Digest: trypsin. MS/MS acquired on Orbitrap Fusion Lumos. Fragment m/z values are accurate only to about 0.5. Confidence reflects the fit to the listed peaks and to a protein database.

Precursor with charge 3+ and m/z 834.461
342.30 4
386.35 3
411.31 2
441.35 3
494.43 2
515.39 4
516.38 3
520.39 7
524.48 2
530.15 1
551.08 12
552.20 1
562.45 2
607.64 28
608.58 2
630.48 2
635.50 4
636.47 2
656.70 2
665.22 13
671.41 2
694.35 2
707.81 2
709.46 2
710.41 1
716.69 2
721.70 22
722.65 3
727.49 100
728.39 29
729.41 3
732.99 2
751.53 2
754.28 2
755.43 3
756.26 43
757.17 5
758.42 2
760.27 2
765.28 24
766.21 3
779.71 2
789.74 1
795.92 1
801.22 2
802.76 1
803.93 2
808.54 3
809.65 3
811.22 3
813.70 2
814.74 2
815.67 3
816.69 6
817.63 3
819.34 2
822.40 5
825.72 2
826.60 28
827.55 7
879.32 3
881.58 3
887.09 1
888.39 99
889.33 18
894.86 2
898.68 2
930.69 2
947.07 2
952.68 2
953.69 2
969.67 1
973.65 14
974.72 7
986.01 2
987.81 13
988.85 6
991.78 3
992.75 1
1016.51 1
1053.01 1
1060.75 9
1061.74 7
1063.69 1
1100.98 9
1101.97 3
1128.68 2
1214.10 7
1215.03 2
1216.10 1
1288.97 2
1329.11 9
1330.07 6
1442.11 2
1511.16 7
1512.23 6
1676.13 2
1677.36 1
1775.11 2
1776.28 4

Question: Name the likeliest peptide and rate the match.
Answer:
1. VPLPIDPGVVLLDLSFVPDEPNR: 99%

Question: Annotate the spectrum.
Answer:
y3	386.35
y4	515.39
b5	520.39
b11^2	551.08
b12^2 or a6	607.64
b6	635.50
b6 M+1	636.47
b13^2	665.22
b14^2	721.70
y6	727.49
y6 M+1	728.39
b15-18^2	756.26
b15^2	765.28
y7-18	808.54
y7	826.60
y7 M+1	827.55
b17-18^2	879.32
b17^2	888.39
y8	973.65
y8 M+1	974.72
b10	987.81
b10 M+1	988.85
y18^2	991.78
y9	1060.75
y9 M+1	1061.74
b11	1100.98
b11 M+1	1101.97
b12	1214.10
b12 M+1	1215.03
b13	1329.11
b13 M+1	1330.07
b14	1442.11
b15-18	1511.16
b15-18 M+1	1512.23
b16	1676.13
b17	1775.11

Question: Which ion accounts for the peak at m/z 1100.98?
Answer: The ion b11 gives the peak at m/z 1100.98; it corresponds to the first 11 residues (VPLPIDPGVVL), charge 1+.

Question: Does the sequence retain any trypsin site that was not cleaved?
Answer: None.

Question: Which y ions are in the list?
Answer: y3, y4, y6, y7, y8, y9 and y18.